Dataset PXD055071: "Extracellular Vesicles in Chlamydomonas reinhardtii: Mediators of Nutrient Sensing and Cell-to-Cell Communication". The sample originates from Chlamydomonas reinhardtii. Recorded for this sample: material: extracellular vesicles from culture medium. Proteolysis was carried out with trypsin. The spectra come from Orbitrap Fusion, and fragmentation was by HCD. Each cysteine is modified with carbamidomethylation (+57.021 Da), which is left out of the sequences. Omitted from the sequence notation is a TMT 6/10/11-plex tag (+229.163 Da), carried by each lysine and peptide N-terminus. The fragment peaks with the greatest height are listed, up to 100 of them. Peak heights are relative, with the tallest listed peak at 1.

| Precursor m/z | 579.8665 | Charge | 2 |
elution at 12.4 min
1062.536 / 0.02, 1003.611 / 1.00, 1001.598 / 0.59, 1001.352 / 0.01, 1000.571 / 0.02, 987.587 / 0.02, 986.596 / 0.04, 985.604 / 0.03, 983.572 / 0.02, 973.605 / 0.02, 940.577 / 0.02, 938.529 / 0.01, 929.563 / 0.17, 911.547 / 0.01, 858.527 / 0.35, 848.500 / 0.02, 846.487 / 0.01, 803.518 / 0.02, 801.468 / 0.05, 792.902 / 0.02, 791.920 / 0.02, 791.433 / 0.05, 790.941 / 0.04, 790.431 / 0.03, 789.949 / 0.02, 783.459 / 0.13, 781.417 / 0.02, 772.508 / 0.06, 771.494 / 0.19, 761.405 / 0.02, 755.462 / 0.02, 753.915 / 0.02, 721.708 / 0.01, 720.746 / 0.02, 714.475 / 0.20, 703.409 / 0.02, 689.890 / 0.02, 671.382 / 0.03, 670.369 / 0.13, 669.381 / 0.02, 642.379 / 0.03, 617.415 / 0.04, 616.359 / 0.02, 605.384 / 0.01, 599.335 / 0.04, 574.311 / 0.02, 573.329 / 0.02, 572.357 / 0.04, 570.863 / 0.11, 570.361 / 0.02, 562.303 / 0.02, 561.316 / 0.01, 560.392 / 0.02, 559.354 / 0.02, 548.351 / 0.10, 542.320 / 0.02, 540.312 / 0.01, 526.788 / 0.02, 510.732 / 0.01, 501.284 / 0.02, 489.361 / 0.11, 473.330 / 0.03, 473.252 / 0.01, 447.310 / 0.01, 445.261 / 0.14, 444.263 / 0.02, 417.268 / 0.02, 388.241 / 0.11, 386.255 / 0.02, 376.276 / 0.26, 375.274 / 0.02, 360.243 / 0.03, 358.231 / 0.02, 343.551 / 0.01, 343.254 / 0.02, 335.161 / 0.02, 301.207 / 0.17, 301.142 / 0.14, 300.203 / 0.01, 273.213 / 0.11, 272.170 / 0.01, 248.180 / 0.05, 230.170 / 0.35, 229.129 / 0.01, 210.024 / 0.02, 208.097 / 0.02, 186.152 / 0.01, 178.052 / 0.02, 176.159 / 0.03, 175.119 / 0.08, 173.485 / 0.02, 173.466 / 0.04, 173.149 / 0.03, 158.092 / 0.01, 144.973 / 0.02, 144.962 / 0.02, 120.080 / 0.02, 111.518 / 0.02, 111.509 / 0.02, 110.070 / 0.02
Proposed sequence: ASGPGALK - 0.99
PTMs: only the fixed ones | Elemental formula: C46[13C]8H93N11[15N]2O14 | Theoretical neutral mass: 1157.7174 Da | Share of listed intensity explained: 42% | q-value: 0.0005 | Protein match: TmcB/TmcC TPR repeats domain-containing protein (CHLRE_01g004157v5, A0A2K3E4W9) | Organism: Chlamydomonas reinhardtii | Neutral mass: 1157.718 Da | Order not fixed by the main ion series: none
Explained peaks: y1 at 376.276, y2 at 489.361, y3 at 560.392, y4 at 617.415, y5 at 714.475, y6 at 771.494, y6^2 at 386.255, y7 at 858.527, b1 at 301.207, b2 at 388.241, b3 at 445.261, b4 at 542.320, b5 at 599.335, b6 at 670.369, b7 at 783.459, a1 at 273.213, a2 at 360.243, a3 at 417.268, a6 at 642.379, a7 at 755.462, precursor-18^2 at 570.863, tag ion at 230.170